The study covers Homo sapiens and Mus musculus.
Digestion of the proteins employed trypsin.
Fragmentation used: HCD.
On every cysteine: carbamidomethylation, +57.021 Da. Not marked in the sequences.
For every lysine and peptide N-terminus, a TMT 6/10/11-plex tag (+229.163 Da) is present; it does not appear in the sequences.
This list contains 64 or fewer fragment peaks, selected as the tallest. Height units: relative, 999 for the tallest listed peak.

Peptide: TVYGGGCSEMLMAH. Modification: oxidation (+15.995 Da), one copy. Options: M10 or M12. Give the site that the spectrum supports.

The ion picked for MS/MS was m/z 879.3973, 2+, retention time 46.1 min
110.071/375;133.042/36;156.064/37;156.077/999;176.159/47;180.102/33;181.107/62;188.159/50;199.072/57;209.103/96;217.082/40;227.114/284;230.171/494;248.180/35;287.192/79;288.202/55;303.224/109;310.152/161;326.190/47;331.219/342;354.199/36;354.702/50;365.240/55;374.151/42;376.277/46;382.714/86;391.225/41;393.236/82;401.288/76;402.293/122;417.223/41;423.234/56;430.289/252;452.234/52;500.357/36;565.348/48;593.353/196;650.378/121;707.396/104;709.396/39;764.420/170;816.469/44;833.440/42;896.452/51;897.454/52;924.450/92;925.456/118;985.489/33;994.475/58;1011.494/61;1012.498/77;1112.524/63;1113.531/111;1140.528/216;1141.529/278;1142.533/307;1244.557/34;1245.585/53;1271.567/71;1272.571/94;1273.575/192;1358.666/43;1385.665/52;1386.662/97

The fragment evidence, y3+ at 374.151 and b10+ at 1271.567, agrees with M12 but not with M10. The modification lies on M12, hence TVYGGGCSEMLM[Oxidation]AH.

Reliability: 0.98
Peaks accounted for: immonium H = 110.071 | immonium C(cam) = 133.042 | y1+ = 156.077 | internal SE-H2O = 199.072 | y2-H2O+ = 209.103 | internal SE = 217.082 | y2+ = 227.114 | intact tag = 230.171 | a1+ = 303.224 | y3-CH4SO+ = 310.152 | b1+ = 331.219 | y3+ = 374.151 | a2+ = 402.293 | y4-CH4SO+ = 423.234 | b2+ = 430.289 | b3+ = 593.353 | b4+ = 650.378 | b5+ = 707.396 | b6+ = 764.420 | a7+ = 896.452 | a7+ iso1 = 897.454 | b7+ = 924.450 | b8+ = 1011.494 | b8+ iso1 = 1012.498 | a9+ = 1112.524 | b9+ = 1140.528 | b9+ iso1 = 1141.529 | b9+ iso2 = 1142.533 | b10+ = 1271.567 | b10+ iso1 = 1272.571